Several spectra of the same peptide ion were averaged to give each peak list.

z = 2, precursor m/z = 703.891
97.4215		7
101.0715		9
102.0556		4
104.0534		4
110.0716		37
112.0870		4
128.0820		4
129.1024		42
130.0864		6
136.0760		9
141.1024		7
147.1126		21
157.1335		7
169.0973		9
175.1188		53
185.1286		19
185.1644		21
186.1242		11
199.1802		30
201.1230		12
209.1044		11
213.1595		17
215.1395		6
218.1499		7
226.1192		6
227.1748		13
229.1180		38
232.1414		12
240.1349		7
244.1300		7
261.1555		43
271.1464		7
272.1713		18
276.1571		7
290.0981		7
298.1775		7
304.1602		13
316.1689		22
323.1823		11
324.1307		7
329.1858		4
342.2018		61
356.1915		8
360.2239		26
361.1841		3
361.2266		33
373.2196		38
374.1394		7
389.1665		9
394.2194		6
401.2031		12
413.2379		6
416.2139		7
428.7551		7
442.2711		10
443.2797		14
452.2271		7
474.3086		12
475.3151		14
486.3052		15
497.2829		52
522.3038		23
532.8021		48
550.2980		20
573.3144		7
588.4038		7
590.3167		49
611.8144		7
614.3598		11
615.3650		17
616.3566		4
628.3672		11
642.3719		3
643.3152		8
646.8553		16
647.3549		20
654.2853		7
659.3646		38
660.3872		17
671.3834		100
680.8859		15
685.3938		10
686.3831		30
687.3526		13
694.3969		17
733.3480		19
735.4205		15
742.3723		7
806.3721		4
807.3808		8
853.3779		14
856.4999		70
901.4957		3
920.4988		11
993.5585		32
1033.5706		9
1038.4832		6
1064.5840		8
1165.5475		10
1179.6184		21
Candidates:
* LLDAHK(cm)GQLPTR (99%)
Theoretical neutral mass: 1405.7678 Da | Share of listed intensity explained: 28% | Protein: Aconitate hydratase B (acnB, P36683) | Location: 723-734 | Species: Escherichia coli | Residues the ladder does not order: P10-T11
Peak assignments: 175.1188: y1 | 373.2196: y3 | 486.3052: y4 | 614.3598: y5 | 671.3834: y6 | 647.3549: y11++ | 227.1748: b2 | 342.2018: b3 | 413.2379: b4 | 550.2980: b5 | 356.1915: y3-NH3 | 199.1802: a2 | 522.3038: a5 | 324.1307: internal DAH | 452.2271: internal AHK(cm)G | 101.0715: Imm-Q | 110.0716: Imm-H | 112.0870: Imm-R-NH3

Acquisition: In terms of species, the sample is from Escherichia coli. Spectra were acquired by HCD fragmentation.